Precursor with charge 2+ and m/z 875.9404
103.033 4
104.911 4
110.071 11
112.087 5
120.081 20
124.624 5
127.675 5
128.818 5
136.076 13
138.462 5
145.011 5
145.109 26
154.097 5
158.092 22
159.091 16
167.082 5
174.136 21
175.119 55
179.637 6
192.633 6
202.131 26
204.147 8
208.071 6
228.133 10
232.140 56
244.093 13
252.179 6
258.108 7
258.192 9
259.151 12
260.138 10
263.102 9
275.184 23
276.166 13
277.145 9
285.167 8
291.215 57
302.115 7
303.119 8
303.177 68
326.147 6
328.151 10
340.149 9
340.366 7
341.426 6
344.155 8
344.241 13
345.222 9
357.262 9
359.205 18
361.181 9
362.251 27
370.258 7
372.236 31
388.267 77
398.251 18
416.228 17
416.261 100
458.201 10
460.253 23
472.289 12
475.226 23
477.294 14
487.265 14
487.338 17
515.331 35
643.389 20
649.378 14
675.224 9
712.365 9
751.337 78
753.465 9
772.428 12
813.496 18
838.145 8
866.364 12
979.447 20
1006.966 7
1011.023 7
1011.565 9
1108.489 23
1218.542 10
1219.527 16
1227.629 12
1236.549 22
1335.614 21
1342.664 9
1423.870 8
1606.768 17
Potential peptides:
- (+144.10)-GTLVQELDFENEGR (confidence 99%)
Modified residues: an iTRAQ 4-plex tag on the N-terminus; Elemental formula: C72[13C]3H119N20[15N]O27; Calculated mass: 1749.8655 Da; Precursor error: +0.4 ppm; Matched intensity: 60%; Observed mass: 1749.866 Da
Annotated peaks: 416.261 -> b3, 751.337 -> y6, 388.267 -> a3, 303.177 -> b2, 232.140 -> y2, 175.119 -> y1, 515.331 -> b4, 202.131 -> b1, 145.109 -> cleaved tag, 1108.489 -> y9, 275.184 -> a2, 475.226 -> y4, 1236.549 -> y10, 158.092 -> y1-NH3, 174.136 -> a1, 1335.614 -> y11, 979.447 -> y8, 643.389 -> b5, 120.081 -> Imm-F, 398.251 -> b3-H2O, 487.338 -> a4, 1219.527 -> y10-NH3, 244.093 -> internal-EN, 866.364 -> y7, 772.428 -> b6, 1218.542 -> y10-H2O, 228.133 -> internal-VQ, 458.201 -> y4-NH3, 361.181 -> y3, 263.102 -> internal-DF, 285.167 -> b2-H2O, 344.155 -> y3-NH3, 258.108 -> internal-QE, 112.087 -> Imm-R-NH3

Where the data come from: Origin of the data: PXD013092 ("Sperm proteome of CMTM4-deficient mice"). The sample was taken from Mus musculus. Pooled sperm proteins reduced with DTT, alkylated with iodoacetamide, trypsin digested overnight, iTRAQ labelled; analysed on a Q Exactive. The sample: material: sperm; itraq mix: Cmtm4 knockout and wild type. The protease here was trypsin. MS instrument: Q Exactive.